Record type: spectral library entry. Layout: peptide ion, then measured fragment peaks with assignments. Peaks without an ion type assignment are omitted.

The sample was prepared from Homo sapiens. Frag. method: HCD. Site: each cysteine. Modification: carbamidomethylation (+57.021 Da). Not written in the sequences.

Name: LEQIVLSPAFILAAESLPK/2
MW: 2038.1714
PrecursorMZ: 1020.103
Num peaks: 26
101.071 33 Imm-Q
120.081 17 Imm-F
129.102 10 y1-H2O
147.112 5 y1
215.139 18 a2
243.133 27 b2
244.165 27 y2
256.128 7 int SPA
316.165 14 int PAF
326.243 9 int IVL
353.179 18 b3-H2O
369.215 5 int LSPA
371.192 100 b3
403.196 8 int SPAF
429.249 16 int PAFI
444.280 8 y4
456.283 10 a4
484.277 25 b4
542.331 13 int PAFIL
573.324 9 y5
583.343 9 b5
644.357 5 y6
1256.731 26 y12
1343.764 25 y13
1456.834 11 y14
1457.832 18 y14 13C
How sure: 0.99